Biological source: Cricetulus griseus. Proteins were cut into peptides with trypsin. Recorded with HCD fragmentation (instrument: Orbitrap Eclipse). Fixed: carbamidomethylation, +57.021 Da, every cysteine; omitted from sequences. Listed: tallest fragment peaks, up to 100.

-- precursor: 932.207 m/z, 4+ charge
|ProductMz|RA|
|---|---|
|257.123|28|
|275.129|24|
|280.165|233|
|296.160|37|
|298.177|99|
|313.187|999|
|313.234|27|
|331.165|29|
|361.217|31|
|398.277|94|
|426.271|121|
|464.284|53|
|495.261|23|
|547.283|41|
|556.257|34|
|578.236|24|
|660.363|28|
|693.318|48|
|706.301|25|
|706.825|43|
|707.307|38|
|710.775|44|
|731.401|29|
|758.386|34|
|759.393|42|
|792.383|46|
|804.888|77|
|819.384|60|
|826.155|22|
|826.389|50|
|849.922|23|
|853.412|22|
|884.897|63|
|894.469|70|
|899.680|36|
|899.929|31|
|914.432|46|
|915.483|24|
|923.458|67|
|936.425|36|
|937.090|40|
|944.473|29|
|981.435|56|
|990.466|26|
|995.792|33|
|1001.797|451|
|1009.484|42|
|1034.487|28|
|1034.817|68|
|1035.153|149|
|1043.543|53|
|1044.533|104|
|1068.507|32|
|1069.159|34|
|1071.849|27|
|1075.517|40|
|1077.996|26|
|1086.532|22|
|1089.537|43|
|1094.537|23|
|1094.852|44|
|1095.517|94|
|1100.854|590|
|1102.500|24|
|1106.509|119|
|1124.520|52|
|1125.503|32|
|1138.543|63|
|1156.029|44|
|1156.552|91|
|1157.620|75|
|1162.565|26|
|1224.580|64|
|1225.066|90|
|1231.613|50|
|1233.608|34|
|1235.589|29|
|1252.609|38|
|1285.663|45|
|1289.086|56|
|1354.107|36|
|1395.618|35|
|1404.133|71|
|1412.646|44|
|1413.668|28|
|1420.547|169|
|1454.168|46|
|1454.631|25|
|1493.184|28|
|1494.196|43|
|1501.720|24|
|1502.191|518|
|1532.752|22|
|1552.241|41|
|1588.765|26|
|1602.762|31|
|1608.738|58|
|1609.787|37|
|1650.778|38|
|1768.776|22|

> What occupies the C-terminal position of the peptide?
Arginine (R).

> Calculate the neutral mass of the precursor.
Using (m/z − 1.00728) × 4, the mass is 3724.799 Da.

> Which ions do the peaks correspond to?
280.165	int(PTV-H2O)
296.160	b3-NH3
298.177	int(PTV)
313.187	b3
361.217	y3
398.277	a4
426.271	b4
547.283	y5
556.257	int(PVTEE)
660.363	y6
693.318	int(PVTEEH)
706.825	y12²⁺
731.401	y7
804.888	y14²⁺
884.897	y15²⁺
894.469	y8
936.425	y25³⁺
1001.797	y27³⁺
1009.484	y9
1034.487	y18²⁺
1034.817	y28³⁺
1035.153	y28³⁺ isotope
1068.507	y29³⁺
1077.996	y19²⁺
1100.854	y30³⁺
1106.509	y20²⁺
1124.520	y10
1138.543	y31³⁺
1156.029	y21²⁺
1224.580	y22²⁺
1235.589	y11-NH3
1252.609	y11
1289.086	y23²⁺
1395.618	y12-NH3
1404.133	y25²⁺
1412.646	y12
1493.184	y27-H2O²⁺
1502.191	y27²⁺
1609.787	b30-H2O²⁺
1650.778	y30²⁺
1768.776	y15

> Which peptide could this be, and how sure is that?
1. IQALPTVPVTEEHVGSGLECPVCKDDYALGESVR (very strong, 99%)
Further peaks fit a co-eluting peptide: HHEILQWVLQTDSQQ, 2+, precursor 931.46. Ions: y6 706.301, y7 819.384, b7 944.473, b8 1043.543